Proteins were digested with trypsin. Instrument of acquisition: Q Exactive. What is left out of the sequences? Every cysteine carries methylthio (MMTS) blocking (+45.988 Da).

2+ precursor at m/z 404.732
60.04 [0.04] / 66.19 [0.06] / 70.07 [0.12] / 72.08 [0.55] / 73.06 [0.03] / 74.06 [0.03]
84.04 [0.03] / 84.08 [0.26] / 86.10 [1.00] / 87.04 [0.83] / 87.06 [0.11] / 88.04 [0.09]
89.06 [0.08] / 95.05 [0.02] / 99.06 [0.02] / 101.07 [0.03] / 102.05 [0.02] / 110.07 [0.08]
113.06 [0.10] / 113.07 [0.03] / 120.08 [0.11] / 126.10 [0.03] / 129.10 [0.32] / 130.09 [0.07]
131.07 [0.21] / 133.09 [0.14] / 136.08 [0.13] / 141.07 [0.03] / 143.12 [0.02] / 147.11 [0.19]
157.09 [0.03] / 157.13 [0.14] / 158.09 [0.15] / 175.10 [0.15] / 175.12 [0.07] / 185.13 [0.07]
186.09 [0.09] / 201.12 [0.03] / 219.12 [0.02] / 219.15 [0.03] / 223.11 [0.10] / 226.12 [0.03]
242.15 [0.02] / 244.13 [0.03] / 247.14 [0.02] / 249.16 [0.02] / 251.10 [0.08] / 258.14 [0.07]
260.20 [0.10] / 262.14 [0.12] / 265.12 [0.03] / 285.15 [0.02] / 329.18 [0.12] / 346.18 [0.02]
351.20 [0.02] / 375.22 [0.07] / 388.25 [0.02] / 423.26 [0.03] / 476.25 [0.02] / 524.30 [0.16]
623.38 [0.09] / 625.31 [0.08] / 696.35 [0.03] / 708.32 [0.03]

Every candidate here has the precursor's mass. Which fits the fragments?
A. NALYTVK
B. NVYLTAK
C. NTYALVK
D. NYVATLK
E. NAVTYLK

NAVTYLK (E). Ion matches (b and y): 3 for A, 1 for B, 1 for C, 2 for D and 7 for E.

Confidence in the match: firm
Marked peaks:
ion	m/z
immonium V	72.08
immonium T	74.06
immonium K-NH3	84.08
immonium L/I	86.10
a1	87.06
y1-H2O	129.10
y1-NH3	130.09
immonium Y	136.08
y1	147.11
a2	158.09
b2	186.09
y2	260.20
b3	285.15
y3	423.26
y4	524.30
y5	623.38